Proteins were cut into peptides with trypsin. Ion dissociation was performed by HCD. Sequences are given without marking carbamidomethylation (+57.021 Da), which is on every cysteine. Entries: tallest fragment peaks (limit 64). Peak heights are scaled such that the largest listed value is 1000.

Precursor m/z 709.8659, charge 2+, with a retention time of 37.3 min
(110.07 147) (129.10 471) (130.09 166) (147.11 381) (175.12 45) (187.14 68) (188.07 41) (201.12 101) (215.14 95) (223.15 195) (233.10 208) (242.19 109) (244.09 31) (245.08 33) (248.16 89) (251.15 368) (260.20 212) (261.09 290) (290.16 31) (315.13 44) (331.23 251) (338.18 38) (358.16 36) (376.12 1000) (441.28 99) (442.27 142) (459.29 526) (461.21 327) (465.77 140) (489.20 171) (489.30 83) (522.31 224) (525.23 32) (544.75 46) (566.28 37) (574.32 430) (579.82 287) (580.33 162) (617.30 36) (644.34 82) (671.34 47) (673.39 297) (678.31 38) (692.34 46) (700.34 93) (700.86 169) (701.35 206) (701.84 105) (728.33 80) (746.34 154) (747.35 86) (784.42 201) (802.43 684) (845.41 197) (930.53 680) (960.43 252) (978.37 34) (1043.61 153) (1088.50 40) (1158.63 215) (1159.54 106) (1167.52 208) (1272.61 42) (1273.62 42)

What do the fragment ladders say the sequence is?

Converting the precursor at m/z 709.8659 (2+) to neutral mass gives 1417.717 Da.

y series | from C-terminus | start H2O + H+ (19.018):
y1 147.11: +128.09 = K
y2 260.20: +113.09 = L/I
y3 331.23: +71.03 = A
y4 459.29: +128.06 = Q
y5 574.32: +115.03 = a gap consistent with D
y6 673.39: +99.07 = V
y7 802.43: +129.04 = E
y8 930.53: +128.10 = K
y9 1043.61: +113.08 = L/I
y10 1158.63: +115.02 = D
How far from the last y ion to MH+? 260.09 = tentatively E + M, order unknown

With a proton (1.007) as the starting point, the b ladder from the N-terminus reads:
b2 261.09: +260.08 = tentatively E + M, order unknown
b3 376.12: +115.03 = D
b4 489.20: +113.08 = L/I
b5 617.30: +128.10 = K
b6 746.34: +129.04 = E
b7 845.41: +99.07 = V
b8 960.43: +115.02 = a gap consistent with D
b9 1088.50: +128.07 = Q
b10 1159.54: +71.04 = A
b11 1272.61: +113.07 = L/I
MH+ minus water minus the last b ion: 128.10 = K

Result: [260.08]DLKEV[115.02]QALK, incomplete where a mass is shown. L is written for L/I.

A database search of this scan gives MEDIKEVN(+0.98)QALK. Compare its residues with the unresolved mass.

- ME: calculated 260.083, observed 260.08
- N(+0.98): calculated 115.027, observed 115.02
Total: 1417.712 Da calculated, 1417.717 Da from the precursor.

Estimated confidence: 99%
Explained peaks: y1-18 at 129.10 | y1-17 at 130.09 | y1 at 147.11 | a2 at 233.10 | y2-18 at 242.19 | internal-N(+0.98)Q at 244.09 | internal-ED at 245.08 | y2 at 260.20 | b2 at 261.09 | internal-N(+0.98)QA at 315.13 | y3 at 331.23 | internal-EDI at 358.16 | b3 at 376.12 | y4-18 at 441.28 | y4-17 at 442.27 | y4 at 459.29 | a4 at 461.21 | y8^2 at 465.77 | b4 at 489.20 | y9^2 at 522.31 | b9^2 at 544.75 | y5 at 574.32 | y10^2 at 579.82 | b5 at 617.30 | y11^2 at 644.34 | y6 at 673.39 | precursor-18^2 at 700.86 | precursor-17^2 at 701.35 | b6-18 at 728.33 | b6 at 746.34 | y7-18 at 784.42 | y7 at 802.43 | b7 at 845.41 | y8 at 930.53 | b8 at 960.43 | y9 at 1043.61 | b9 at 1088.50 | y10 at 1158.63 | b10 at 1159.54 | b11 at 1272.61